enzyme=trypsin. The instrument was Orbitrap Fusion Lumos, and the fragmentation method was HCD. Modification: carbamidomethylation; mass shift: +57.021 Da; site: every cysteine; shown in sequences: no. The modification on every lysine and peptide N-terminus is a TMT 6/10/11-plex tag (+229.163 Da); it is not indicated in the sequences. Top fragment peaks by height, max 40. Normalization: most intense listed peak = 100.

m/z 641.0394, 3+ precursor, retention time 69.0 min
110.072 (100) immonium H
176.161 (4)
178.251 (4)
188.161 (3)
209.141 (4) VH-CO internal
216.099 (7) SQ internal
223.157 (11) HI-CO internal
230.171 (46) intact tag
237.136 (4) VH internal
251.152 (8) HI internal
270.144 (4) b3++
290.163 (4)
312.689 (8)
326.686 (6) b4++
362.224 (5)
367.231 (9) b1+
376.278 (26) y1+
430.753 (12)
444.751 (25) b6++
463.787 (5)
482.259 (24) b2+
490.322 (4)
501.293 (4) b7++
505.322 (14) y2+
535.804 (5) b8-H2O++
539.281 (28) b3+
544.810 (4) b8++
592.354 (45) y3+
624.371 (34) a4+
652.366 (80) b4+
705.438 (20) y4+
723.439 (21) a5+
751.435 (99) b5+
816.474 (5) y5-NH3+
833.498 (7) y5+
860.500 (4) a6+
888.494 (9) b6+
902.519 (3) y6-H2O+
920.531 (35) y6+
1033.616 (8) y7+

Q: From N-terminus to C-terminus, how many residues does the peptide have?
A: Residues: 13.

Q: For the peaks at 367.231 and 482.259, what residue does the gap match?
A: The spacing comes out at 115.028. That corresponds to aspartate (D), residue mass 115.027.

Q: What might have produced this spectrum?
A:
* HDGLVHISQISEK (prob. 0.99)

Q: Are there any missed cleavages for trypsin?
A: Zero missed sites.

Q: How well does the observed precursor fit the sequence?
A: The deviation from the calculated m/z of 641.0351 is +6.7 ppm.

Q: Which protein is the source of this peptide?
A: RNA binding S1 domain protein (Dhaf_1388, B8G2C6), residues 665 to 677.